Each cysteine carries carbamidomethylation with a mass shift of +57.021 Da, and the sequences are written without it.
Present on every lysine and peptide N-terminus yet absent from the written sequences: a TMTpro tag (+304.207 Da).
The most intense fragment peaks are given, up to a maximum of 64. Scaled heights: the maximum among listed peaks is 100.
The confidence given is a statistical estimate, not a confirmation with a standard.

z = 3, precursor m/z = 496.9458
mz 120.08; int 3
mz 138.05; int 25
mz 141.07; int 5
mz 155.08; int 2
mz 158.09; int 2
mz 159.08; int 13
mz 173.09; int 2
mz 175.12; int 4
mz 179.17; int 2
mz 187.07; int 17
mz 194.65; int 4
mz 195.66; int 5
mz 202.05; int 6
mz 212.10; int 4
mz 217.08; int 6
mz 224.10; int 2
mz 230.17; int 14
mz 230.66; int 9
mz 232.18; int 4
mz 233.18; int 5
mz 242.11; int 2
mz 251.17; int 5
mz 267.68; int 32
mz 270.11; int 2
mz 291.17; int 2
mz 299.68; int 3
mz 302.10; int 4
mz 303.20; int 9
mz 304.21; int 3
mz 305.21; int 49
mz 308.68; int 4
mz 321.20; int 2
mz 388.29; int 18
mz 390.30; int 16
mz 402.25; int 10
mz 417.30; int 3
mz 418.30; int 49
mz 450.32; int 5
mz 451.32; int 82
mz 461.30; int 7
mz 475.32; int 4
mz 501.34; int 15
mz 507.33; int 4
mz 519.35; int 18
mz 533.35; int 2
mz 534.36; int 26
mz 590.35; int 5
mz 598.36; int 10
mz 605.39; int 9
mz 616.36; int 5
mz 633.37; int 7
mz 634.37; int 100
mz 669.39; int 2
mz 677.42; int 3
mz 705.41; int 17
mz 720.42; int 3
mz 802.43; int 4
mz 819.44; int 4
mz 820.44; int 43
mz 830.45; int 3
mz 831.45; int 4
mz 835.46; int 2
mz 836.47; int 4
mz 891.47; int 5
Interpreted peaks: 634.37 b3 | 451.32 y1 | 418.30 b1 | 305.21 intact tag | 820.44 b5 | 267.68 y2-64^2+ | 534.36 y2-64 | 519.35 b2 | 187.07 internal-DA | 705.41 b4 | 390.30 a1 | 501.34 b2-18 | 159.08 internal-DA-28 | 598.36 y2 | 605.39 y3-64 | 217.08 internal-TD | 891.47 b6 | 616.36 b3-18 | 802.43 b5-18 | 302.10 internal-DAD | 299.68 y2^2+ | 677.42 a4 | 720.42 y4-64 | 291.17 y2-17^2+ | 669.39 y3
Candidate sequences:
1) LTDADAM(ox)K (almost certain, 99%)
Formula: C51[13C]14H111N11[15N]4O21S
Mass error: +0.3 ppm
Explained intensity: 72%
Bond coverage: 7 of 7
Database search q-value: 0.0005
Protein match: ATP synthase F(1) complex subunit alpha, mitochondrial (ATP5F1A, P25705)
Residues: 263-270
Organism: Homo sapiens
Observed mass: 1487.816 Da
Order not fixed by the main ion series: none

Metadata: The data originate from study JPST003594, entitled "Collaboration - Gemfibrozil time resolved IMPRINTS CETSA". The sample comes from Homo sapiens. Time-resolved IMPRINTS-CETSA (thermal shift proteomics) study of PC3 prostate cancer cells treated with 1 mM gemfibrozil, to find proteins whose thermal stability changes over time after treatment. DMSO control and four treatment times (30 min, 2 h, 6 h, 12 h) in three biological replicates were TMT16-multiplexed per heating temperature and fractionated before LC-MS. Experimental condition: strain: PC3; fraction: 8. Cleaved with trypsin. The mass spectrometer used was Q Exactive, with HCD as the fragmentation method.